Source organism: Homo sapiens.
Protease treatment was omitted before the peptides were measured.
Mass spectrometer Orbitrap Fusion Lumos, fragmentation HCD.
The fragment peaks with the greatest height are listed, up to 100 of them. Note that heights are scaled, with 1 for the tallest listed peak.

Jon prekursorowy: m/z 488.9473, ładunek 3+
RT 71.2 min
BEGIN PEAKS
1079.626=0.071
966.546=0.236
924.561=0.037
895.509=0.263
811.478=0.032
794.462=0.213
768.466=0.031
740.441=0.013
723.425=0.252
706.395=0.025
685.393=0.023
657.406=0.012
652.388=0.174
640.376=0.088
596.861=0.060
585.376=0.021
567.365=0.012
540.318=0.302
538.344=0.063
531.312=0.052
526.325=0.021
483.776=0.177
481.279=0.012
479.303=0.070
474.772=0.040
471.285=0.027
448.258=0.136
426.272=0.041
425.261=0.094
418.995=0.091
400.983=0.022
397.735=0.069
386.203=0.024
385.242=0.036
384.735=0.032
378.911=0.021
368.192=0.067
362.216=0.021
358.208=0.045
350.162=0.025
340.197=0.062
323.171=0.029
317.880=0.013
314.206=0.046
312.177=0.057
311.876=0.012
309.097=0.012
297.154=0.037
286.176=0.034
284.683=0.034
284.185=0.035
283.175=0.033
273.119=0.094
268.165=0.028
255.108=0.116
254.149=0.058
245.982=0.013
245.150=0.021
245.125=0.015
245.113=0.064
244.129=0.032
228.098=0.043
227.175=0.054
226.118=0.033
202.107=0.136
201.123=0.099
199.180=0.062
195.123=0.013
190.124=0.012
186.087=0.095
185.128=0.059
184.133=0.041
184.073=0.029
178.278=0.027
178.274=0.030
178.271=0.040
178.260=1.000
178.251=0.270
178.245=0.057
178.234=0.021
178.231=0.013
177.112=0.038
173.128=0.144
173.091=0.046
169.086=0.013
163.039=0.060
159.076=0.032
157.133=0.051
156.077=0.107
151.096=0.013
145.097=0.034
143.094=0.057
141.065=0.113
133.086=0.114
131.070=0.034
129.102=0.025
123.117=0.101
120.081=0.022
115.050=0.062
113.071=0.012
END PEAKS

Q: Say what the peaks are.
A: 156.077 = y1; 312.177 = y2; 425.261 = y3; 538.344 = y4; 652.388 = y5; 723.425 = y6; 362.216 = y6²⁺; 794.462 = y7; 397.735 = y7²⁺; 895.509 = y8; 448.258 = y8²⁺; 966.546 = y9; 483.776 = y9²⁺; 1079.626 = y10; 540.318 = y10²⁺; 596.861 = y11²⁺; 640.376 = y12²⁺; 115.050 = b2; 186.087 = b3; 273.119 = b4; 386.203 = b5; 706.395 = y6-NH3; 474.772 = y9-H2O²⁺; 531.312 = y10-H2O²⁺; 255.108 = b4-H2O; 368.192 = b5-H2O; 481.279 = b6-H2O; 245.125 = a4; 358.208 = a5; 141.065 = internal AS-H2O; 145.097 = internal AT-CO; 157.133 = internal LA-CO; 159.076 = internal AS; 173.091 = internal AT; 173.128 = internal SI-CO; 185.128 = internal LA; 199.180 = internal IL-CO; 201.123 = internal SI; 226.118 = internal ATA-H2O; 227.175 = internal IL; 244.129 = internal ATA; 268.165 = internal LAT-H2O; 286.176 = internal LAT; 314.206 = internal SIL; 385.242 = internal ASIL

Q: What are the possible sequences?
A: GGASILATAANLLRH
Assignment confidence: 0.99
Alternative assignments: n/a

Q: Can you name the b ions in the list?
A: b2, b3, b4 and b5.

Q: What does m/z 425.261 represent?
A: The peak at m/z 425.261 belongs to y3, i.e. the last 3 residues (LRH), charge 1+.

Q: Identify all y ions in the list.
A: y1, y2, y3, y4, y5, y6, y7, y8, y9, y10, y11 and y12.

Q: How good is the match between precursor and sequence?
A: The computed m/z is 488.9476; the error is therefore -0.5 ppm.